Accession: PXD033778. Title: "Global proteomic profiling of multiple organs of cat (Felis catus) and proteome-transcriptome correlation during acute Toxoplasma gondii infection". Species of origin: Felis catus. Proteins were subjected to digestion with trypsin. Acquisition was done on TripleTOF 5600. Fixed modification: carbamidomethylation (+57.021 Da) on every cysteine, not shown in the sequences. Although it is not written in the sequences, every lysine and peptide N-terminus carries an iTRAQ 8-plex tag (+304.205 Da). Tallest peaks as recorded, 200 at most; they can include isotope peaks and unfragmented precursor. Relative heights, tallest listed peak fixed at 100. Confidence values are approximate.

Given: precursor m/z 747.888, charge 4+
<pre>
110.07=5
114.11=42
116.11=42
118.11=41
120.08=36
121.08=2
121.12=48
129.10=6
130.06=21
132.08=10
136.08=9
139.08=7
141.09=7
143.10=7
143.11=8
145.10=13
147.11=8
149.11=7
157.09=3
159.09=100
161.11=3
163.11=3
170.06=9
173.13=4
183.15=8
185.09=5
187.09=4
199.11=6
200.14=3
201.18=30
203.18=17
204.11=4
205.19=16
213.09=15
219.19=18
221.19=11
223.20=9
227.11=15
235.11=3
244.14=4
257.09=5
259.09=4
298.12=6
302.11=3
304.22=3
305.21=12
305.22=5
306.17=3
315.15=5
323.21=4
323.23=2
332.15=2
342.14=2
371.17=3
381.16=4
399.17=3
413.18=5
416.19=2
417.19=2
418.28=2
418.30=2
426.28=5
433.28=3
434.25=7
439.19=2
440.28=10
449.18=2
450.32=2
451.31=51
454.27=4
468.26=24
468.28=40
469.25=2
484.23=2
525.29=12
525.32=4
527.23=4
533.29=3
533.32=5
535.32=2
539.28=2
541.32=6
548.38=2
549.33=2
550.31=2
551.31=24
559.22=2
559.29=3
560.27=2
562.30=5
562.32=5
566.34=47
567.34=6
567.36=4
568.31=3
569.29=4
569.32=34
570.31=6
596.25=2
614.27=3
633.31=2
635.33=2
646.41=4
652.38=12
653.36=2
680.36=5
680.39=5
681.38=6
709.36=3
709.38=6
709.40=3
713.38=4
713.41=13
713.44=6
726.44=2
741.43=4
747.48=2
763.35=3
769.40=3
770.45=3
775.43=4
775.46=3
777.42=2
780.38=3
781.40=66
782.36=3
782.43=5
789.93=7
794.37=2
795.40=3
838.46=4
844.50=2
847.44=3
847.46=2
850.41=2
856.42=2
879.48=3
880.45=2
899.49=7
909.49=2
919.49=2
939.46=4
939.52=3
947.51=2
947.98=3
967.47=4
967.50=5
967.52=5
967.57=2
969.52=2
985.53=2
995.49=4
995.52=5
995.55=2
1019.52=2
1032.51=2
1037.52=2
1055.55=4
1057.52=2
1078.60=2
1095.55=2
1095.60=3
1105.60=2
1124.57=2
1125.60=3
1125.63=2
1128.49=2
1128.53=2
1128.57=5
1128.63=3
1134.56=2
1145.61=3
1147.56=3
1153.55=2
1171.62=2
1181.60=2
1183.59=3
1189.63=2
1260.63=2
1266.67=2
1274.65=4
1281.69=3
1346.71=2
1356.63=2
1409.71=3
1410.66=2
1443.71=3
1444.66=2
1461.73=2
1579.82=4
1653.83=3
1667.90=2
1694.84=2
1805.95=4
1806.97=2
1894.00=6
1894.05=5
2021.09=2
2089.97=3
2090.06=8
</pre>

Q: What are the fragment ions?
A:
mz,ion
451.31,y_1 +K
566.34,y_2 +D
713.41,y_3 +F
899.49,y_4 +W
1125.60,y_6 +PE
789.93,y_10 2+
847.44,y_11 2+ +D
1894.00,y_13 +SL
947.51,y_13 2+
468.28,b_1 +Y
569.32,b_2 +T
781.40,b_4 +PD
967.47,b_5 +W
1095.55,b_6 +Q
1410.66,b_9 +SLD
1653.83,b_11 +SR
2090.06,b_15
838.46,y_11-H2O 2+
1153.55,y_16-NH3 2+
551.31,b_2-H2O
440.28,a_1
541.32,a_2
199.11,TP internal
213.09,PD internal
244.14,SR internal
302.11,DW internal
315.15,WQ internal
449.18,WFD internal
454.27,SRPL internal
136.08,imm. Y
159.09,imm. W
114.11,tag reporter
116.11,tag reporter
118.11,tag reporter
121.12,tag reporter
567.34,y_2 13C

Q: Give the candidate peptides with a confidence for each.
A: YTPDWQSLDSRPLPEWFDK [confident]

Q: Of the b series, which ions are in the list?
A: b1, b2, b4, b5, b6, b9, b11 and b15.